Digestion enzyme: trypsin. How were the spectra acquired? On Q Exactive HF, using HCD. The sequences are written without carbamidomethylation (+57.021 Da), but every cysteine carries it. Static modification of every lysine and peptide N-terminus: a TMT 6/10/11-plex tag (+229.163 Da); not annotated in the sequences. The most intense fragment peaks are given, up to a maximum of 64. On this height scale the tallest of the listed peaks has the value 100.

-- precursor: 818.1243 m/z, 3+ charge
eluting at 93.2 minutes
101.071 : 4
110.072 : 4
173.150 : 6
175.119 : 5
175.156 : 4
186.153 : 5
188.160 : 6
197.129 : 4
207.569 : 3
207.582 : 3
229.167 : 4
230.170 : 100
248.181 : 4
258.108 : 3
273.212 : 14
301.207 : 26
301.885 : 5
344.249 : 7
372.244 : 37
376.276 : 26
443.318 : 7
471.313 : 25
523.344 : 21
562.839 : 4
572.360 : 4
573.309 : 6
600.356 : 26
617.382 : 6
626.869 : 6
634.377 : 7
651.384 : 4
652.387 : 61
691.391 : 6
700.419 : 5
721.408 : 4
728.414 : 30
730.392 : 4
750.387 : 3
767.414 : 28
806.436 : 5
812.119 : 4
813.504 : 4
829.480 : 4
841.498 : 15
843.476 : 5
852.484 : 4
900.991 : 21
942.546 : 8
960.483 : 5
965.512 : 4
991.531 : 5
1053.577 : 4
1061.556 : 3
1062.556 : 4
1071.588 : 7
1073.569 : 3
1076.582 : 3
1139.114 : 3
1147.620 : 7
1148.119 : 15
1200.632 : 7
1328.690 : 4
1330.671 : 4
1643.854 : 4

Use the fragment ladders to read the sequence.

With m/z 818.1243 and charge 3+, the precursor has a neutral mass of 2451.351 Da.

The y ions, taken from the C-terminus, build up from water plus a proton (19.018):
y1 376.276: +357.258 = K(+229.16)
y2 523.344: +147.068 = F
y3 652.387: +129.043 = E
y4 767.414: +115.027 = tentatively D
Step from the last y ion to MH+: 1684.94 = an open gap

b ions, from the N-terminus, starting at a proton (1.007):
b1 301.207: +300.200 = A with the terminal +229.16
b2 372.244: +71.037 = A
b3 471.313: +99.069 = V
b4 600.356: +129.043 = E
b5 728.414: +128.058 = Q
b6 841.498: +113.084 = L/I
b7 942.546: +101.048 = T
b8 1071.588: +129.042 = E
b9 1200.632: +129.044 = E
b10 1328.690: +128.058 = Q

The complement of y 767.414 lies 357.26 from b 1328.690: K(+229.16)

Reading, N- to C-terminus: AAVEQLTEEQK{115.027}EFK (unresolved stretches are given as masses). Leu and Ile weigh the same, so both are written L.

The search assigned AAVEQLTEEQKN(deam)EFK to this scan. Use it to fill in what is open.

- N(deam): calculated 115.027, observed 115.027
Calculated mass 2451.347 Da; observed 2451.351 Da.

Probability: 0.99
Peak labels:
* 101.071 = immonium Q
* 230.170 = tag ion
* 258.108 = internal EQ
* 273.212 = a1
* 301.207 = b1
* 344.249 = a2
* 372.244 = b2
* 376.276 = y1
* 443.318 = a3
* 471.313 = b3
* 523.344 = y2
* 562.839 = y5++
* 572.360 = a4
* 600.356 = b4
* 626.869 = y6++
* 634.377 = y3-H2O
* 652.387 = y3
* 691.391 = y7++
* 700.419 = a5
* 728.414 = b5
* 730.392 = internal EQKN(deam)
* 750.387 = y4-NH3
* 767.414 = y4
* 806.436 = y9++
* 812.119 = precursor-H2O+++
* 813.504 = a6
* 841.498 = b6
* 843.476 = b11++
* 900.991 = b12++
* 942.546 = b7
* 965.512 = b13++
* 991.531 = y12++
* 1053.577 = b8-H2O
* 1071.588 = b8
* 1076.582 = y14++
* 1200.632 = b9
* 1328.690 = b10